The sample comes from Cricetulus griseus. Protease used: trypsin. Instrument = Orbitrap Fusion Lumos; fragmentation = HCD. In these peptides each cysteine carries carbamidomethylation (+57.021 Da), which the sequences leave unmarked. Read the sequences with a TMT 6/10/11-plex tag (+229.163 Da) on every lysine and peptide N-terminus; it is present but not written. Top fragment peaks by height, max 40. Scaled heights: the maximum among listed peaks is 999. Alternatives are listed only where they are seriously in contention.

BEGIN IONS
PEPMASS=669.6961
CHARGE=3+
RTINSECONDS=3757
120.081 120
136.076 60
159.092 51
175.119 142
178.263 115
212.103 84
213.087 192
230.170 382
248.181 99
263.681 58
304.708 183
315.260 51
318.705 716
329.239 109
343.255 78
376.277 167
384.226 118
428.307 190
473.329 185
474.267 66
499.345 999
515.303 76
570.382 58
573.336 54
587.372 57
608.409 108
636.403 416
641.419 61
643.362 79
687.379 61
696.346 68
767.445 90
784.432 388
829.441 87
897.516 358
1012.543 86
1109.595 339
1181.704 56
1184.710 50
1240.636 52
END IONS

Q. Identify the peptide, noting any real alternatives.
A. VVAHMMPDLPNVGLER
Match probability: 99%

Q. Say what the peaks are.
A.
* 175.119 = y1
* 212.103 = internal-PN
* 213.087 = internal-PD
* 230.170 = whole tag
* 318.705 = b4²⁺
* 329.239 = b1
* 384.226 = b5²⁺
* 428.307 = b2
* 474.267 = y4
* 499.345 = b3
* 573.336 = y5
* 608.409 = a4
* 636.403 = b4
* 687.379 = y6
* 767.445 = b5
* 784.432 = y7
* 897.516 = y8
* 1012.543 = y9
* 1109.595 = y10
* 1240.636 = y11

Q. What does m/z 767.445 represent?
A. The peak at m/z 767.445 is b5: the first 5 residues (VVAHM), charge 1+.

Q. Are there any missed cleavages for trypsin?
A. No, none.